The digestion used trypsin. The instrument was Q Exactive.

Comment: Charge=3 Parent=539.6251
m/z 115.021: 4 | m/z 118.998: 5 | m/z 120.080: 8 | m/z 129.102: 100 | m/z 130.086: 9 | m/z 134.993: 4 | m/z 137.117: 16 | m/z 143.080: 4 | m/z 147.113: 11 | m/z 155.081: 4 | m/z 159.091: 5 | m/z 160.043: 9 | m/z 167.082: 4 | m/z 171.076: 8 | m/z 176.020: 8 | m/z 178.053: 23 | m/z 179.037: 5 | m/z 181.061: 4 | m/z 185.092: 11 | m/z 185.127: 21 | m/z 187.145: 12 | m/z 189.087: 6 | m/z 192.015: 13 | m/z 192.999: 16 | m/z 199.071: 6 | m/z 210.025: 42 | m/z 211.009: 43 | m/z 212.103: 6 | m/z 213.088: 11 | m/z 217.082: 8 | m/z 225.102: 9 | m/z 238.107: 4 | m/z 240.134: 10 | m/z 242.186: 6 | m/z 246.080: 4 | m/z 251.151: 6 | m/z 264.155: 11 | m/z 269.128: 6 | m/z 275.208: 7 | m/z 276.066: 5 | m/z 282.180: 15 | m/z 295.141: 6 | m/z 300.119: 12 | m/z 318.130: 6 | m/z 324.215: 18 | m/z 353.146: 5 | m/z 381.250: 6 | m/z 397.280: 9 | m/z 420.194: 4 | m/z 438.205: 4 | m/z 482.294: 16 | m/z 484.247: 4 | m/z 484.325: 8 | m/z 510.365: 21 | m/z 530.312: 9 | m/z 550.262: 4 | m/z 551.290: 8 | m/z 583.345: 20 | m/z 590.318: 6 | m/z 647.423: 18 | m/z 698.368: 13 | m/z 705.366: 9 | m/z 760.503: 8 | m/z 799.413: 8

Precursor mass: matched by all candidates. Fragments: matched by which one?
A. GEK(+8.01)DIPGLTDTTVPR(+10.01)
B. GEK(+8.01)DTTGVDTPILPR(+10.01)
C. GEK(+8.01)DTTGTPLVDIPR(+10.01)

Select A (GEK(+8.01)DIPGLTDTTVPR(+10.01)). For the b and y ions, the match counts are 10 for A, 3 for B and 3 for C.

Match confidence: almost certain, 99%
Fragment matches: 185.127 is y1; 282.180 is y2; 381.250 is y3; 420.194 is b4-H2O; 438.205 is b4; 482.294 is y4; 551.290 is b5; 583.345 is y5; 698.368 is y6; 705.366 is b7; 799.413 is y7